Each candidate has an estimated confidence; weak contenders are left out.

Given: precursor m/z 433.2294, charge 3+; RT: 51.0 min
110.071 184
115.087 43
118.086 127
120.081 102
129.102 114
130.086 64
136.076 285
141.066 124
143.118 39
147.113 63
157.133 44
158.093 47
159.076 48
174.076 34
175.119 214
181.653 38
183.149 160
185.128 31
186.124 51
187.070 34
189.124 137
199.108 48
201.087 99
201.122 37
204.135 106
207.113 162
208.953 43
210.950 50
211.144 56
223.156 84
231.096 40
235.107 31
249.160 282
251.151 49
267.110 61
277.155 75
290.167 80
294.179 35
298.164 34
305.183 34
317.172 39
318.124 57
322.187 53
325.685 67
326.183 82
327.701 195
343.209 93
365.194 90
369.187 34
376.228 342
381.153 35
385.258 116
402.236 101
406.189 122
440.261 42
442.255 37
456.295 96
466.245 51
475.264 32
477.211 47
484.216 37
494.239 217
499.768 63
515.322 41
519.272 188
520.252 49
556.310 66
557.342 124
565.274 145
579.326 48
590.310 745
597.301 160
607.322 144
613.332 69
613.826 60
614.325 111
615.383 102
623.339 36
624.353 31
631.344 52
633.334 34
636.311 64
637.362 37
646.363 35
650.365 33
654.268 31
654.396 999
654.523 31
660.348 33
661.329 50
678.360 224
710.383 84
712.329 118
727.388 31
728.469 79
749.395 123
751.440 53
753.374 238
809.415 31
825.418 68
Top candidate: ADLDRPDLPTGK (0.90)
Formula: C55H92N16O20 | Theoretical neutral mass: 1296.6674 Da | Explained intensity: 12% | Bond coverage: 9 of 11 | Protein's organism: Mycobacterium tuberculosis | Residues whose order the peaks leave open: R5-D7
Interpreted peaks:
  129.102 y1-H2O
  130.086 y1-NH3
  147.113 y1
  159.076 a2
  186.124 y2-H2O
  187.070 b2
  204.135 y2
  249.160 y5-H2O++
  305.183 y3
  402.236 y4
  442.255 y8++
  499.768 y9++
  515.322 y5
  556.310 y10++
  613.826 y11++
Probably co-isolated: LNHELAAV, 2+, precursor 433.74. Ions: y1 118.086, y2 189.124, b3 365.194, b4 494.239, b5 607.322, b6 678.360, b7 749.395

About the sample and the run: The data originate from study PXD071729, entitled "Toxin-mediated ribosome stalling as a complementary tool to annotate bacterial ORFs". The sample comes from Mycobacterium tuberculosis H37Rv. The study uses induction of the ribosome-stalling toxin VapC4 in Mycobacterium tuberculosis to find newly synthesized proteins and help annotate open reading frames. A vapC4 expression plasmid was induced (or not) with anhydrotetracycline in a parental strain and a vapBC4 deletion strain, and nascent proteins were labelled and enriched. Digestion protease: trypsin. Spectrometer: Orbitrap Eclipse.